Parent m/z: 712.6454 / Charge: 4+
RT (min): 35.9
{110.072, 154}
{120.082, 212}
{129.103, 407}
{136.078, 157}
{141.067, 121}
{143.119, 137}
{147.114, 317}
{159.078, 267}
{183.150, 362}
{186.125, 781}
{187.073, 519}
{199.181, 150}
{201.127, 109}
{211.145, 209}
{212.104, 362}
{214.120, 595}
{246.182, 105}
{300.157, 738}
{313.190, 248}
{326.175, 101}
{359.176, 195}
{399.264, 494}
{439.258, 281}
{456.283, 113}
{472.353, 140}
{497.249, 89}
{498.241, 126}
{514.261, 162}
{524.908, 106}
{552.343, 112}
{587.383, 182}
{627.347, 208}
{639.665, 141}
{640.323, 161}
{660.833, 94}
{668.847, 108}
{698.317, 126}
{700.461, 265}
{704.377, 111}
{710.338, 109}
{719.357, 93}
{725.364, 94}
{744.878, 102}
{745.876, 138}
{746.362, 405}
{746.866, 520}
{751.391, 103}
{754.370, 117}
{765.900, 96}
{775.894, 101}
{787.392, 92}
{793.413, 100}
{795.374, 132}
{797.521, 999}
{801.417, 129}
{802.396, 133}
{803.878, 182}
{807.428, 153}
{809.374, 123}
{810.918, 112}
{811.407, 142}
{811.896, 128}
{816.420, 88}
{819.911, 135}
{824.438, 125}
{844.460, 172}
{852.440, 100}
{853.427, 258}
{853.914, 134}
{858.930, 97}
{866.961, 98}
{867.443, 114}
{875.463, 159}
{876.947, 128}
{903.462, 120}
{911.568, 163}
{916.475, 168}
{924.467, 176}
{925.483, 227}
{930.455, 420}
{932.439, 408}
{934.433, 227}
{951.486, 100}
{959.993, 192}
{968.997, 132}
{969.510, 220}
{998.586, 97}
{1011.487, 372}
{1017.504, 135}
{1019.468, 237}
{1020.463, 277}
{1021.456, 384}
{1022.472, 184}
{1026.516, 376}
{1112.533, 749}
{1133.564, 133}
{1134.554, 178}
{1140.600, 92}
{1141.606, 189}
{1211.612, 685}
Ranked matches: {"GELIGIYDHHKLGDVTTSNPLDILVK": "fairly high, 90%"}
Elemental formula: C128H207N33O40; Monoisotopic mass: 2846.5178 Da; Precursor error: +12.2 ppm; Backbone bonds with an ion: 11 of 25; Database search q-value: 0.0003; Observed mass: 2846.552 Da
Annotation: y1+ +K (147.114) | y2+ +V (246.182) | y4+ +IL (472.353) | y5+ +D (587.383) | y6+ +L (700.461) | y7+ +P (797.521) | y7++ (399.264) | y8+ +N (911.568) | y8++ (456.283) | y9+ +S (998.586) | b2+ +GE (187.073) | b3+ +L (300.157) | b15++ (824.438) | b17++ +TT (925.483) | b18++ +S (968.997) | y1-H2O+ (129.103) | b14-H2O++ (765.900) | b17-H2O++ (916.475) | b18-H2O++ (959.993) | b19-NH3++ (1017.504) | a2+ (159.078) | int(PLD) (326.175) | int(PLDI) (439.258) | int(PLDIL) (552.343) | H immonium (110.072) | Y immonium (136.078)

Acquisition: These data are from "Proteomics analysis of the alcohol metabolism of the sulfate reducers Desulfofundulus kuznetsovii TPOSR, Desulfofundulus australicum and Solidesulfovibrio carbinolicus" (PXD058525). Experimental condition: material: cells; genotype: wild type; treatment: electron donor: methanol; dose: 20 mM; medium: sulfate basal medium with cobalt and vitamin B12; time: mid-exponential phase. The digest was prepared with trypsin. The fragmentation method was HCD, and the measurements were made on Orbitrap Exploris 480.